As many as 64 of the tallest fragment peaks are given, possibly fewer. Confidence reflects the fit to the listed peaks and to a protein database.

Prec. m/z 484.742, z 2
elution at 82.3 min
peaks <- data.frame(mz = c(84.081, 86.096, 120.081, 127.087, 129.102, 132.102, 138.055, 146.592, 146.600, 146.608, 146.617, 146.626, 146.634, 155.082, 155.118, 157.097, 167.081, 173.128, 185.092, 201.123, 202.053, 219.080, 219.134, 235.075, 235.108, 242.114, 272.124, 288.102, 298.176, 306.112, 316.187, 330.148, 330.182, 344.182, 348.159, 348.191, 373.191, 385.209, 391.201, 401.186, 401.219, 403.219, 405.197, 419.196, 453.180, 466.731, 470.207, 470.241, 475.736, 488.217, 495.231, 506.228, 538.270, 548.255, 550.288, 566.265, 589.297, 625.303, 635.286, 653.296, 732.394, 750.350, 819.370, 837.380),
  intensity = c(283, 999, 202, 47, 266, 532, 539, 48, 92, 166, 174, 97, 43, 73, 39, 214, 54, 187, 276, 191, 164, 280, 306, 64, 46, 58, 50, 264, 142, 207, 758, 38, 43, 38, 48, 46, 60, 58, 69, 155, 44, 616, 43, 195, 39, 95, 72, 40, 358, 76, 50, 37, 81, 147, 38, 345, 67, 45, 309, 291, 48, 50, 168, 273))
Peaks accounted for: 132.102 [y1 +I] | 219.134 [y2 +S] | 316.187 [y3 +P] | 403.219 [y4 +S] | 550.288 [y5 +F] | 219.080 [b2 +AM[Oxidation]] | 306.112 [b3 +S] | 419.196 [b4 +L] | 566.265 [b5 +F] | 653.296 [b6 +S] | 750.350 [b7 +P] | 837.380 [b8 +S] | 201.123 [y2-H2O] | 298.176 [y3-H2O] | 385.209 [y4-H2O] | 732.394 [y7-H2O] | 155.082 [b2-CH4SO] | 242.114 [b3-CH4SO] | 288.102 [b3-H2O] | 401.186 [b4-H2O] | 548.255 [b5-H2O] | 589.297 [b6-CH4SO] | 635.286 [b6-H2O] | 819.370 [b8-H2O] | 391.201 [a4] | 538.270 [a5] | 625.303 [a6] | 475.736 [p-H2O++] | 157.097 [int. SP-CO] | 167.081 [int. SP-H2O] | 185.092 [int. SP] | 235.075 [int. M[Oxidation]S] | 235.108 [int. FS] | 272.124 [int. SPS] | 330.148 [int. M[Oxidation]SL-H2O] | 330.182 [int. SLF-H2O] | 348.159 [int. M[Oxidation]SL] | 348.191 [int. SLF] | 495.231 [int. M[Oxidation]SLF] | 86.096 [imm(L/I)] | 120.081 [imm(F)]
Suggested sequence: AM[Oxidation]SLFSPSI (high, 99%)
PTMs: oxidation on M2; Molecular formula: C43H69N9O14S; Cleavages seen: 7 of 8; Protein match: Mediator of RNA polymerase II transcription subunit 13 (MED13, Q9UHV7); Protein positions: 744-752; Taxon: Homo sapiens; Measured neutral mass: 967.469 Da

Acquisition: Source species: Homo sapiens. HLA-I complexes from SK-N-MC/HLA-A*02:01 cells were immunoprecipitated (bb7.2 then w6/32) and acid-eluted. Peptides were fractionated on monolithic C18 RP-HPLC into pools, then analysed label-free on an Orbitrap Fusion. The sample: run type: fraction series; strain: SK-N-MC expressing HLA-A*02:01; material: cells; health: Ewing sarcoma; treatment: interferon gamma; dose: 100 IU/mL; time: 24 h; extract: HLA class I peptides (bb7.2 immunoprecipitation); fraction: 9. The workflow contained no protease digestion step. MS2 spectra: HCD, acquired on Orbitrap Fusion.